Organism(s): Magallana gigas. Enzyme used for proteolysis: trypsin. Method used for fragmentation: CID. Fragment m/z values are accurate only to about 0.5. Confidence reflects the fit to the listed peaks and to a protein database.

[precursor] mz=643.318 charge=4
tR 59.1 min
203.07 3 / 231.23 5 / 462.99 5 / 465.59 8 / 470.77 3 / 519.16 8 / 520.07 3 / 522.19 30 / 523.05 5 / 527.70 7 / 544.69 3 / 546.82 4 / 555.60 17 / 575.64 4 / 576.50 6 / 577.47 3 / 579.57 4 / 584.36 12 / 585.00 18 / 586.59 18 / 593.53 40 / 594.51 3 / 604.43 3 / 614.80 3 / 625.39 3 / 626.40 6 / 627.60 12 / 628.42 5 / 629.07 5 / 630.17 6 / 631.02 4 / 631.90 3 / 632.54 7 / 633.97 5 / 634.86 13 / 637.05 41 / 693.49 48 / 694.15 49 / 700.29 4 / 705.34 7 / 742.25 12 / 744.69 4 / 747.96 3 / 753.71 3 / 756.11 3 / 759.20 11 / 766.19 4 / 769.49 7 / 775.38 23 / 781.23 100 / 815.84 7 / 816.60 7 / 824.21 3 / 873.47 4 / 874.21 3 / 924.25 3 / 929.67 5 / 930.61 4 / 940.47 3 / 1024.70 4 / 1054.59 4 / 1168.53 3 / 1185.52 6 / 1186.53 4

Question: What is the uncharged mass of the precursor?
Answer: Multiplying (m/z − 1.00728) by 4 gives a neutral mass of 2569.243 Da.

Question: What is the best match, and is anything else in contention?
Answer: TEVQHETDNMITEINALQEAKR (99%)

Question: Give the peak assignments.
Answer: 693.49 = y12²⁺, 637.05 = y11²⁺, 593.53 = b10²⁺, 522.19 = y9²⁺, 586.59 = y10²⁺, 584.36 = b10-H2O²⁺, 759.20 = y13²⁺, 1185.52 = b10, 929.67 = y8, 231.23 = b2, 1186.53 = b10 13C, 1054.59 = b9, 873.47 = y15²⁺, 700.29 = b12²⁺, 940.47 = b8, 1168.53 = b10-NH3, 203.07 = a2

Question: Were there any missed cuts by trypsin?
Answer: Number missed: 1, directly after K21.